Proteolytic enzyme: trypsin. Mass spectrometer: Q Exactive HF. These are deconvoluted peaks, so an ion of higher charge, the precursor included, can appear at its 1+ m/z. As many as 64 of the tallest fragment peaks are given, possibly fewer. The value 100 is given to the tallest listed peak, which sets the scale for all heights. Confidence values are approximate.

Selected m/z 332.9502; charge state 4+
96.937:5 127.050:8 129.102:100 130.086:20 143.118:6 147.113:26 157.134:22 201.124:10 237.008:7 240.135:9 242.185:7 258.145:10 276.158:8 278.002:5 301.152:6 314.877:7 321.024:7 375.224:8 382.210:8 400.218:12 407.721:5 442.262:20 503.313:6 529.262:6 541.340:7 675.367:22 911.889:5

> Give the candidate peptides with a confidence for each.
ALKEVLGDKVEK
Probability correct: 99%
Not ruled out: -

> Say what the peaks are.
129.10 = y1-H2O | 130.09 = y1-NH3 | 147.11 = y1 | 157.13 = a2 | 242.19 = internal-LK | 258.15 = y2-H2O | 276.16 = y2 | 301.15 = internal-GDK | 375.22 = y3 | 400.22 = internal-GDKV | 442.26 = b4 | 503.31 = y4 | 541.34 = b5 | 675.37 = y6

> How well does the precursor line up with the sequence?
The computed m/z is 332.9501; the error is therefore +0.4 ppm.